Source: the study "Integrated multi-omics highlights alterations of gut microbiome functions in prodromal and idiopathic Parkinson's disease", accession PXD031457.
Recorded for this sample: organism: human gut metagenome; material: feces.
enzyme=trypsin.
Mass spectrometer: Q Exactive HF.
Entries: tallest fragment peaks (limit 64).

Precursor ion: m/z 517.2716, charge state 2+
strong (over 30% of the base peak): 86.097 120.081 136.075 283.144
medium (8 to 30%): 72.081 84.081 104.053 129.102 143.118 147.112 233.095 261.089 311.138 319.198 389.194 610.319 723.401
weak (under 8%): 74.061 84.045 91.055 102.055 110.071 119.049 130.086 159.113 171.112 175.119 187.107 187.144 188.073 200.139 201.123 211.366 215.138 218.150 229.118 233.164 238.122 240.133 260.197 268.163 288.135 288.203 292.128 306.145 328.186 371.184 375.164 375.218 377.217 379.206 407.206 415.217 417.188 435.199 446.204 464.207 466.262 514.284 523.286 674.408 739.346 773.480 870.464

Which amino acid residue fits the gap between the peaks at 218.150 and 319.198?
The spacing of 101.048 matches threonine (T), whose residue mass is 101.048.

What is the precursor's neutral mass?
Neutral mass = 2 × (m/z − 1.00728) = 1032.529 Da.

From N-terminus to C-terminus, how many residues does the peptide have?
Residues: 9.

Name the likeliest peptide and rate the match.
YFLSGFTAK
Reliability: almost certain, 99%
Not ruled out: nothing close

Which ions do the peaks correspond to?
74.061 imm(T); 84.081 imm(K-NH3); 86.097 imm(L/I); 120.081 imm(F); 129.102 y1-H2O; 130.086 y1-NH3; 136.075 imm(Y); 147.112 y1; 200.139 y2-H2O; 201.123 y2-NH3; 218.150 y2; 283.144 a2; 288.135 int. GFT-H2O; 292.128 int. SGF; 306.145 int. GFT; 311.138 b2; 319.198 y3; 466.262 y4; 523.286 y5; 610.319 y6; 723.401 y7; 870.464 y8

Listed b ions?
b2.